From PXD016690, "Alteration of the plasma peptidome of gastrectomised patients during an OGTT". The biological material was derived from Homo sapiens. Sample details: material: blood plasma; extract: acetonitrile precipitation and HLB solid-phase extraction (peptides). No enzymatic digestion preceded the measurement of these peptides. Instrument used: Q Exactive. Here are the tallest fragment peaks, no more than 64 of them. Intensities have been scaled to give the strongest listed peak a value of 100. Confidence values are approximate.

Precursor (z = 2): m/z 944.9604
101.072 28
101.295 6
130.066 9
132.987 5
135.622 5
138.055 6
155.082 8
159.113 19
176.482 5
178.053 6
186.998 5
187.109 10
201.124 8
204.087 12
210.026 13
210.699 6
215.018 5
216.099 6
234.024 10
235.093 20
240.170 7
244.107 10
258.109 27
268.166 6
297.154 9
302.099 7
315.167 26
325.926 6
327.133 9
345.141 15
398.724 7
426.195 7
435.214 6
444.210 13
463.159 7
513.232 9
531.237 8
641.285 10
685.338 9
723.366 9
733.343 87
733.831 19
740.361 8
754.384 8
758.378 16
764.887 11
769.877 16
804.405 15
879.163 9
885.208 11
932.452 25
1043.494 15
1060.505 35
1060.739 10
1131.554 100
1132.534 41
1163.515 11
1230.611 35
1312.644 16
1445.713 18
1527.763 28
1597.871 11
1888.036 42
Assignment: SVQESQVAQQARGWVTD 99%
PTMs: none
Formula: C79H125N25O29
Mass error: -0.7 ppm
Backbone bonds with an ion: 12 of 16
Protein match: Apolipoprotein C-III (APOC3, P02656)
Taxon: Homo sapiens
Precursor neutral mass: 1887.906 Da
Residues whose order the peaks leave open: S1-V2, A11-R12, W14-V15, T16-D17
Explained peaks: 235.093 is y2, 804.405 is y7, 932.452 is y8, 1060.505 is y9, 1131.554 is y10, 1230.611 is y11, 1445.713 is y13, 723.366 is y13++, 187.109 is b2, 315.167 is b3, 444.210 is b4, 531.237 is b5, 758.378 is b7, 1312.644 is b12, 685.338 is b13++, 1043.494 is y9-NH3, 297.154 is b3-H2O, 426.195 is b4-H2O, 513.232 is b5-H2O, 641.285 is b6-H2O, 740.361 is b7-H2O, 769.877 is b14-NH3++, 159.113 is a2, 201.124 is VT internal, 216.099 is SQ internal, 244.107 is GW internal, 258.109 is QE internal, 327.133 is QES-H2O internal, 345.141 is QES internal, 101.072 is immonium Q